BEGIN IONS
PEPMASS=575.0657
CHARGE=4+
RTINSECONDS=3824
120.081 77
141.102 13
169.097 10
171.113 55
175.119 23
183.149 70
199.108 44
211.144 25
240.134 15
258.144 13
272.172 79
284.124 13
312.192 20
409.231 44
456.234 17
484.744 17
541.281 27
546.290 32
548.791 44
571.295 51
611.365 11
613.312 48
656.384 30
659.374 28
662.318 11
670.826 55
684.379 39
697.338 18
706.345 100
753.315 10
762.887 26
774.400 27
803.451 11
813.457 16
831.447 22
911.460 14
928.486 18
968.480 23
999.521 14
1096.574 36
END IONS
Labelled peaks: 175.12 [y1], 611.37 [y5], 813.46 [y7], 928.49 [y8], 999.52 [y9], 1096.57 [y10], 548.79 [y10++], 571.30 [b6], 684.38 [b7], 831.45 [b8], 911.46 [y8-NH3], 456.23 [y8-NH3++], 656.38 [a7], 803.45 [a8], 240.13 [ISG-H2O internal], 258.14 [ISG internal], 284.12 [PAD internal], 120.08 [imm(F)]
Hits:
  RSGVGNIFISGLPADTTSVHLR	probable, 90%
Mods: none | Molecular formula: C100H165N31O31 | Intensity explained: 37% | Residues the ladder does not order: R1-N6, I9-L12, S18-L21

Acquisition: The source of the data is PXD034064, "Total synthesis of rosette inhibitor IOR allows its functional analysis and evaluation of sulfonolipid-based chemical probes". Protease: trypsin.